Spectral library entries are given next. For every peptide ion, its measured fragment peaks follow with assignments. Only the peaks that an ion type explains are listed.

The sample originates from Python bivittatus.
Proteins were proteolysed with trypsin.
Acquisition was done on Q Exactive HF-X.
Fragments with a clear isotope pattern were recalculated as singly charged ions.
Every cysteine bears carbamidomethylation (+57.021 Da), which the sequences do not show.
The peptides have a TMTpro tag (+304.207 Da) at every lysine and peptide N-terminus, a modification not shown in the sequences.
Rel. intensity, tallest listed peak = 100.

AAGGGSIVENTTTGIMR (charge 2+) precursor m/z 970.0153
175.119 6 y1
289.133 1 y2-NH3
305.214 4 whole tag
348.256 3 a1
376.251 12 b1
447.288 5 b2
476.264 1 y4
504.310 2 b3
561.331 1 b4
577.312 1 y5
618.352 1 b5
678.359 1 y6
705.384 4 b6
779.408 1 y7
818.469 4 b7
876.422 1 y8-NH3
893.450 6 y8
917.538 4 b8
961.011 3 precursor-H2O++
1022.494 3 y9
1046.581 3 b9
1121.559 3 y10
1160.620 1 b10
1234.645 2 y11
1261.671 2 b11
1321.675 2 y12
1378.699 1 y13
1435.720 3 y14
1492.742 7 y15
1563.779 11 y16
1939.022 100 precursor
Confidence: 99%

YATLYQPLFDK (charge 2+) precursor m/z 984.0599
136.076 5 immonium Y
183.149 2 int PL-CO
211.144 3 int PL
292.129 4 int YQ
305.214 25 whole tag
440.283 18 a1
451.320 66 y1
468.278 51 b1
473.240 6 int PLFD
511.320 3 a2
539.315 35 b2
566.347 26 y2
612.368 5 a3
622.352 9 b3-H2O
640.363 48 b3
713.416 27 y3
725.452 10 a4
735.437 14 b4-H2O
753.447 50 b4
826.499 6 y4
888.515 5 a5
905.541 3 y5-H2O
916.510 21 b5
923.552 100 y5
1016.573 10 a6
1026.558 3 b6-H2O
1033.600 4 y6-H2O
1034.587 17 y6-NH3
1044.568 54 b6
1051.611 7 y6
1214.674 12 y7
1254.704 6 b8
1327.759 5 y8
1428.805 5 y9
Confidence: 99%

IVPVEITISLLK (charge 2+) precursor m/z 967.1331
169.134 4 int VP-CO
197.129 4 int VP
305.214 17 whole tag
326.171 10 int PVE
390.303 24 a1
418.298 92 b1
439.255 5 int PVEI
451.320 40 y1
489.372 9 a2
517.367 100 b2
540.303 5 int PVEIT
564.404 23 y2
653.386 2 int PVEITI
677.488 14 y3
685.492 2 a4
713.487 10 b4
764.520 34 y4
842.531 16 b5
877.604 11 y5
955.614 13 b6
978.652 19 y6
1038.651 8 b7-H2O
1056.662 11 b7
1091.735 9 y7
1151.735 7 b8-H2O
1169.743 7 b8
1220.776 9 y8
1238.766 5 b9-H2O
1256.776 9 b9
1351.853 9 b10-H2O
1369.861 2 b10
1398.886 4 y10-H2O
1416.899 50 y10
1482.947 6 b11
1515.967 13 y11
1933.257 76 precursor
Confidence: 99%

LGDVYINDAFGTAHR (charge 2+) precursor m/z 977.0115
110.072 8 immonium H
158.092 3 y1-NH3
175.119 35 y1
295.151 5 y2-NH3
305.214 20 whole tag
312.178 7 y2
383.215 5 y3
390.304 17 a1
418.299 37 b1
475.320 7 b2
484.263 3 y4
541.285 8 y5
590.347 57 b3
688.353 7 y6
689.415 20 b4
742.363 6 y7-NH3
759.390 100 y7
824.486 4 a5
852.479 22 b5
874.418 7 y8
965.563 10 b6
988.460 7 y9
1079.607 5 b7
1101.544 15 y10
1194.633 22 b8
1346.655 6 y12-NH3
1412.741 3 b10
1478.701 7 y13
1518.701 3 y14-NH3
Confidence: 99%